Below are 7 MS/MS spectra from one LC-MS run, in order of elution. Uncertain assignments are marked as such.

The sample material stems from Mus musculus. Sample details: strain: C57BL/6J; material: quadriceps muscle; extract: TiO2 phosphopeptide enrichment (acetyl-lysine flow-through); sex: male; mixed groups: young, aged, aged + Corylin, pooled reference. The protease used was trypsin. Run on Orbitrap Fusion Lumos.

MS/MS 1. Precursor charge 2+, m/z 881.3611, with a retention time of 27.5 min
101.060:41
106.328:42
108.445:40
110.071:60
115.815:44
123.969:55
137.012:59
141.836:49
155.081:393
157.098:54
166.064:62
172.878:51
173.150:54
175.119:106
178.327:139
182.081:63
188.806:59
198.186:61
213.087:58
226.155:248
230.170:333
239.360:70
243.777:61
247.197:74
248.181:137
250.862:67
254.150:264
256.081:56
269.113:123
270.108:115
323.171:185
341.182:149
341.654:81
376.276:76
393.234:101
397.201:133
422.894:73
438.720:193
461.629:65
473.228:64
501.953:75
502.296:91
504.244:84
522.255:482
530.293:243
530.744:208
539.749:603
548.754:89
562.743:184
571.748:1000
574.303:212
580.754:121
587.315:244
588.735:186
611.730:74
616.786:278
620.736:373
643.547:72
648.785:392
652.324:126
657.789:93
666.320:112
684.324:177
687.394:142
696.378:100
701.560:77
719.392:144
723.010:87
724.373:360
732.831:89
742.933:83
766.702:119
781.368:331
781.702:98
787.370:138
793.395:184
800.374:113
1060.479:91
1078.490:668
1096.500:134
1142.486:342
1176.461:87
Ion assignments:
182.081	y1
269.113	y2
522.255	y5
393.234	b1
530.293	b2
587.315	b3
724.373	b4
620.736	b8^2
504.244	y5-18
793.395	b5-98
1142.486	b8-98
1176.461	b8-64
571.748	b8-98^2
611.730	b8-18^2
648.785	b10-98^2
502.296	a2
696.378	a4
254.150	internal-PGV
270.108	internal-DPG
341.182	internal-PGVS
110.071	imm(H)
230.170	tag ion
Potential peptides: {"[+229.1629]-YHGHS[+79.9663]M[+15.9949]SDPGVSY": 0.90, "[+229.1629]-YHGHSM[+15.9949]S[+79.9663]DPGVSY": 0.10}
Modifications: a TMT 6/10/11-plex tag on the N-terminus, phosphorylation on S5 and oxidation on M6
Calculated monoisotopic mass: 1760.7068 Da
Cleavages seen: 7 of 12
Protein's organism: Mus musculus
Stretches of unproven order: S5-D8, P9-V11

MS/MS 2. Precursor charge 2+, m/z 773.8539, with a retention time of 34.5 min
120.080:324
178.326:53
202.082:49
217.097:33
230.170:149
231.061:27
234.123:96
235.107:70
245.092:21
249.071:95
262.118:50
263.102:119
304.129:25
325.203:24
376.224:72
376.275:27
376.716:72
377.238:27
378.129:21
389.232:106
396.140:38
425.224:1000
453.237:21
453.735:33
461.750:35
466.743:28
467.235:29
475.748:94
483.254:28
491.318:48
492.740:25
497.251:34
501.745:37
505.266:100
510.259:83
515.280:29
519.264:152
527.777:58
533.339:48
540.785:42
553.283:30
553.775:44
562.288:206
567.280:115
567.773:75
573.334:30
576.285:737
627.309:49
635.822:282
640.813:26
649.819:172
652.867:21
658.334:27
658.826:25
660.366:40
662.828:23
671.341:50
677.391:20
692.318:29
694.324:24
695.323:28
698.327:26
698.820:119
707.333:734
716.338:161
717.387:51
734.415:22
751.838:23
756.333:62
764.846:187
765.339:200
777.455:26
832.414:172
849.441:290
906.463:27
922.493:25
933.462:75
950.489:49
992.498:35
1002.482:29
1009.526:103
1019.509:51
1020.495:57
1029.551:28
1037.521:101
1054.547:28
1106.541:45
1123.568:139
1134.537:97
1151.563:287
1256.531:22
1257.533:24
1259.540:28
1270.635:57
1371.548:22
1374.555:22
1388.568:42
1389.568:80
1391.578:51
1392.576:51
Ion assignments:
249.071	y2
396.140	y3
377.238	b1
533.339	b2
677.391	b4
734.415	b5
849.441	b6
425.224	b6^2
950.489	b7
475.748	b7^2
1037.521	b8
519.264	b8^2
1151.563	b9
576.285	b9^2
649.819	b10^2
707.333	b11^2
231.061	y2-18
378.129	y3-18
573.334	b3-17
660.366	b4-17
717.387	b5-17
832.414	b6-17
933.462	b7-17
466.743	b7-18^2
467.235	b7-17^2
1019.509	b8-18
1020.495	b8-17
510.259	b8-18^2
1134.537	b9-17
567.280	b9-18^2
567.773	b9-17^2
640.813	b10-18^2
698.327	b11-18^2
698.820	b11-17^2
922.493	a7
1009.526	a8
1123.568	a9
764.846	precursor-18^2
765.339	precursor-17^2
202.082	internal-SN
234.123	internal-NF-28
235.107	internal-FD-28
262.118	internal-NF
263.102	internal-FD
120.080	imm(F)
230.170	tag ion
Potential peptides: {"[+229.1629]-FRGSGDTSNFDD": 0.99}
Modifications: a TMT 6/10/11-plex tag on the N-terminus
Calculated monoisotopic mass: 1545.6899 Da
Cleavages seen: 10 of 11
Protein's organism: Mus musculus
Stretches of unproven order: G3-S4

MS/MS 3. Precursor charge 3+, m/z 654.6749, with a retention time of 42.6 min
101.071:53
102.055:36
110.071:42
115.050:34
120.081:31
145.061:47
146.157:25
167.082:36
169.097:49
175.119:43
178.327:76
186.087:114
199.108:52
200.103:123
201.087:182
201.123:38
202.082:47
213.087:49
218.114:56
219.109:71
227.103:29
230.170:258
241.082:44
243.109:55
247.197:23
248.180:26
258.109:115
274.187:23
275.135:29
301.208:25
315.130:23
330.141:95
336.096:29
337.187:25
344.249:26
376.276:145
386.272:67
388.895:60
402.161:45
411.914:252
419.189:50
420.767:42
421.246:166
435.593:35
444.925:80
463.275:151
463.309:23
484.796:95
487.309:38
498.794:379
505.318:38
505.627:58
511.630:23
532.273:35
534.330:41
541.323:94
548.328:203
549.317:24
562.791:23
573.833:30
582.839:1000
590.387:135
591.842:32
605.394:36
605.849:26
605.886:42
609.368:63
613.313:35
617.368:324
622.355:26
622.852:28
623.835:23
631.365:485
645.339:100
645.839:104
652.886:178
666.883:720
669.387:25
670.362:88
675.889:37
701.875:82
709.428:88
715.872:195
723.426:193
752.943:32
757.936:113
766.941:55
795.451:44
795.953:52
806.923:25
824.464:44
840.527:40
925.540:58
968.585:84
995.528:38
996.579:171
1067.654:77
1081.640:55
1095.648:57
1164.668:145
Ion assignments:
218.114	y2
275.135	y3
419.189	y5
532.273	y6
386.272	b1
925.540	b8
463.275	b8^2
996.579	b9
498.794	b9^2
1095.648	b10
548.328	b10^2
715.872	b13^2
200.103	y2-18
201.087	y2-17
258.109	y3-17
315.130	y4-17
402.161	y5-17
1164.668	b11-98
582.839	b11-98^2
631.365	b12-98^2
666.883	b13-98^2
723.426	b14-98^2
766.941	b15-98^2
806.923	b15-18^2
795.451	b16-98^2
968.585	a9
1067.654	a10
115.050	internal-GG
145.061	internal-GS
169.097	internal-PA
186.087	internal-GQ
201.123	internal-SL
202.082	internal-GGS
243.109	internal-GGQ
330.141	internal-SGGQ
336.096	internal-S[+79.9663]PA
101.071	imm(Q)
230.170	tag ion
795.953	b16-98^2 13C
Potential peptides: {"[+229.1629]-RPAGGSLGAVS[+79.9663]PALSGGQA": 0.99}
Modifications: a TMT 6/10/11-plex tag on the N-terminus and phosphorylation on S11
Calculated monoisotopic mass: 1960.9934 Da
Cleavages seen: 8 of 18
Protein's organism: Mus musculus
Stretches of unproven order: P2-G8, S11-A13, S15-G16, Q18-A19

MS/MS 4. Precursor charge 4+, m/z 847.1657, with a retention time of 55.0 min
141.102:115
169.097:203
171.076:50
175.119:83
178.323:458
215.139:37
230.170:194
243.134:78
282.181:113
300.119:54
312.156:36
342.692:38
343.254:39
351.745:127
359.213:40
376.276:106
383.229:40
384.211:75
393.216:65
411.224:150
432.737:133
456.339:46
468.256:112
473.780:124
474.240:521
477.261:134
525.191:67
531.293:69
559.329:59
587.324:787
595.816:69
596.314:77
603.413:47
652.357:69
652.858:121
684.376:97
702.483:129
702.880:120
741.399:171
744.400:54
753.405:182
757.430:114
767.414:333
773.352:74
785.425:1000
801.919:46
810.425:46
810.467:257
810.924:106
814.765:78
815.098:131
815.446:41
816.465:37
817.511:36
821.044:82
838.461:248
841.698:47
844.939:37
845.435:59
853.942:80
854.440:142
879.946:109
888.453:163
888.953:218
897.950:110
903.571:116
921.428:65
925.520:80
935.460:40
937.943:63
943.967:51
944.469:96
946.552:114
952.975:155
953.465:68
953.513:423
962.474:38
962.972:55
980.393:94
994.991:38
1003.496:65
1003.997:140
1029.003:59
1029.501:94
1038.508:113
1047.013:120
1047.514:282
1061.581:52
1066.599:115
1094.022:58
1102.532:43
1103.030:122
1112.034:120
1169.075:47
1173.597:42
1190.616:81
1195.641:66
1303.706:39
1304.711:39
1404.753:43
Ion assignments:
175.119	y1
603.413	y3
702.483	y4
351.745	y4^2
817.511	y5
946.552	y6
473.780	y6^2
1061.581	y7
531.293	y7^2
1190.616	y8
595.816	y8^2
1303.706	y9
652.357	y9^2
1404.753	y10
702.880	y10^2
753.405	y11^2
810.425	y12^2
853.942	y13^2
359.213	b1
474.240	b2
587.324	b3
684.376	b4
785.425	b5
953.513	b7
1066.599	b8
1195.641	b9
1173.597	y8-17
744.400	y11-18^2
801.919	y12-17^2
844.939	y13-18^2
845.435	y13-17^2
888.453	y14-98^2
952.975	y15-98^2
1003.496	y16-98^2
1047.013	y17-98^2
767.414	b5-18
559.329	a3
757.430	a5
925.520	a7
141.102	internal-PA-28
169.097	internal-PA
215.139	internal-TI
243.134	internal-LE
282.181	internal-PAL
383.229	internal-TPAL
411.224	internal-PALE
230.170	tag ion
596.314	y8^2 13C
854.440	y13^2 13C
888.953	y14-98^2 13C
1003.997	y16-98^2 13C
1047.514	y17-98^2 13C
1304.711	y9 13C
Potential peptides: {"[+229.1629]-EN[+0.9840]IPTPALESTES[+79.9663]SNTTIEDEDVK[+229.1629]AR": 0.90}
Modifications: a TMT 6/10/11-plex tag on the N-terminus, deamidation on N2, phosphorylation on S13 and a TMT 6/10/11-plex tag on K24
Calculated monoisotopic mass: 3384.6227 Da
Cleavages seen: 20 of 25
Protein's organism: Mus musculus
Stretches of unproven order: P6-A7, S10-S13, K24-A25

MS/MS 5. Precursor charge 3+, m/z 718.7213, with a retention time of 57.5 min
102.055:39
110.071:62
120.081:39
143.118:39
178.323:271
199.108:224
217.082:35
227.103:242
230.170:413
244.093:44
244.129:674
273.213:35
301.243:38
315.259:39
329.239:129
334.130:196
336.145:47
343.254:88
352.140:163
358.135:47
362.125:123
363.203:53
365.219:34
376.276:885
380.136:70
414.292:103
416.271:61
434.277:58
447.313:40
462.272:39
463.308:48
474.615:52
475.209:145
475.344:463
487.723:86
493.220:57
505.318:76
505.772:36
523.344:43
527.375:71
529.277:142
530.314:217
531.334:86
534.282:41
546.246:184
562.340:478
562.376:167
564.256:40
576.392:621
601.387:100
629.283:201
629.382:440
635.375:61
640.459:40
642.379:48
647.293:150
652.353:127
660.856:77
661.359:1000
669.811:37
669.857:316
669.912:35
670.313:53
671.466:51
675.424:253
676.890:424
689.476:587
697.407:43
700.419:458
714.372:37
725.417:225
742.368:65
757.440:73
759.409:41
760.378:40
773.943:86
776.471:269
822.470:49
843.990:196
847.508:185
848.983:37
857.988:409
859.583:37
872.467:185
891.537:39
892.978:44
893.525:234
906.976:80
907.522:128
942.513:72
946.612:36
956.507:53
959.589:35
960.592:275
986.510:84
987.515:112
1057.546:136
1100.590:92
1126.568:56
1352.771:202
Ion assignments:
376.276	y1
475.344	y2
576.392	y3
689.476	y4
859.583	y6
946.612	y7
329.239	b1
416.271	b2
530.314	b3
629.382	b4
700.419	b5
757.440	b6
872.467	b7
986.510	b8
1057.546	b9
671.466	y4-18
301.243	a1
601.387	a4
244.093	internal-AGD
358.135	internal-AGDN
230.170	tag ion
987.515	b8 13C
Potential peptides: {"[+229.1629]-VSNVAGDNAC[+45.9877]SGILTVK[+229.1629] isolated at M+2": 0.99}
Modifications: a TMT 6/10/11-plex tag on the N-terminus, methylthio (MMTS) blocking on C10 and a TMT 6/10/11-plex tag on K17
Calculated monoisotopic mass: 2151.1434 Da
Cleavages seen: 15 of 16
Protein's organism: Mus musculus
Stretches of unproven order: G12-I13

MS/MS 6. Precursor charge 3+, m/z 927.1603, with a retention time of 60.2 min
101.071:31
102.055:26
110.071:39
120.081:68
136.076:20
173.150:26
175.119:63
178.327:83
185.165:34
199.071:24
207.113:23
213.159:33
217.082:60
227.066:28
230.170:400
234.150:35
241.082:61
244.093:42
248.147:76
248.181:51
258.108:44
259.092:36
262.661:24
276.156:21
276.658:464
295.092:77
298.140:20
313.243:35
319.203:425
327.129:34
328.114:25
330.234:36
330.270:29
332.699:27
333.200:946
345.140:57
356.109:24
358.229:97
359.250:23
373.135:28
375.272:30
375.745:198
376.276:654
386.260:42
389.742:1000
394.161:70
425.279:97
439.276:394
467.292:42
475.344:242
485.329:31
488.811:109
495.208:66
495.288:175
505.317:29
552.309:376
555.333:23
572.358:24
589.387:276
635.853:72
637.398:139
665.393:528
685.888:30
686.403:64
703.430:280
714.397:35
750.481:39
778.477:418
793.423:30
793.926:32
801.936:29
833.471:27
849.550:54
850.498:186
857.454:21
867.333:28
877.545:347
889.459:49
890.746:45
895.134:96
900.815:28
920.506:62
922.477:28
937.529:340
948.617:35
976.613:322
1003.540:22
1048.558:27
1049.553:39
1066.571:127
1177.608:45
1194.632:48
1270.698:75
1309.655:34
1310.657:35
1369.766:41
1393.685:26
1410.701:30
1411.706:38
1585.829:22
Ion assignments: -
Potential peptides: not identified

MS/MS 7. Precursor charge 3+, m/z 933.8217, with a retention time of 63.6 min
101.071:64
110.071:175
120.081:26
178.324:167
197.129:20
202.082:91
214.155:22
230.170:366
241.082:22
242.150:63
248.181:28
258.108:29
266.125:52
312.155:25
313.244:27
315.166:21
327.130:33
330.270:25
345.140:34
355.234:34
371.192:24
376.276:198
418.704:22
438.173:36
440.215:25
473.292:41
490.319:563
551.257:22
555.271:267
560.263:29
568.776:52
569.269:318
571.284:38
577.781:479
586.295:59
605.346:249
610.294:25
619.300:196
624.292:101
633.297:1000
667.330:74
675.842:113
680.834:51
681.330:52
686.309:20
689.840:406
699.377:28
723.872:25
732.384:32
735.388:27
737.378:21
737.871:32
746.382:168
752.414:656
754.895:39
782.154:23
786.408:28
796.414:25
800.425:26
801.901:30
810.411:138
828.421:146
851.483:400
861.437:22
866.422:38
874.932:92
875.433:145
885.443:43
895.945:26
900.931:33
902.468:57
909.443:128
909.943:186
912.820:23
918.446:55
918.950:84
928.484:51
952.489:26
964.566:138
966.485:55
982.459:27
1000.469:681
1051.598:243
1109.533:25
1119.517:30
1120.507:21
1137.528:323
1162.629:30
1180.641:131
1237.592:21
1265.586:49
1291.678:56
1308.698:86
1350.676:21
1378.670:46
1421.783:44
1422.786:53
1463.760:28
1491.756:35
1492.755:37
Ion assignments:
376.276	y1
490.319	y2
605.346	y3
752.414	y4
851.483	y5
964.566	y6
1051.598	y7
1180.641	y8
1308.698	y9
1421.783	y10
202.082	b2
315.166	b3
586.295	b5
699.377	b6
828.421	b7
885.443	b8
1000.469	b9
1137.528	b10
569.269	b10^2
1265.586	b11
633.297	b11^2
1378.670	b12
689.840	b12^2
1491.756	b13
746.382	b13^2
810.411	b14^2
874.932	b15^2
918.446	b16^2
473.292	y2-17
735.388	y4-17
1162.629	y8-18
1291.678	y9-17
982.459	b9-18
1119.517	b10-18
1120.507	b10-17
560.263	b10-18^2
624.292	b11-18^2
680.834	b12-18^2
681.330	b12-17^2
737.378	b13-18^2
737.871	b13-17^2
801.901	b14-17^2
866.422	b15-17^2
909.443	b16-18^2
909.943	b16-17^2
966.485	b17-17^2
800.425	a7
1109.533	a10
1237.592	a11
1350.676	a12
1463.760	a13
214.155	internal-QL-28
242.150	internal-QL
258.108	internal-QE
266.125	internal-HQ
327.130	internal-QES-18
345.140	internal-QES
355.234	internal-QLL
371.192	internal-LQE
438.173	internal-GDHQ
101.071	imm(Q)
110.071	imm(H)
120.081	imm(F)
230.170	tag ion
875.433	b15^2 13C
918.950	b16^2 13C
1422.786	y10 13C
1492.755	b13 13C
Potential peptides: {"SNIDRLEGDHQLLQESLVFDNK[+229.1629]": 0.99}
Modifications: a TMT 6/10/11-plex tag on K22
Calculated monoisotopic mass: 2798.4402 Da
Cleavages seen: 19 of 21
Protein's organism: Mus musculus
Stretches of unproven order: S1-N2, D4-R5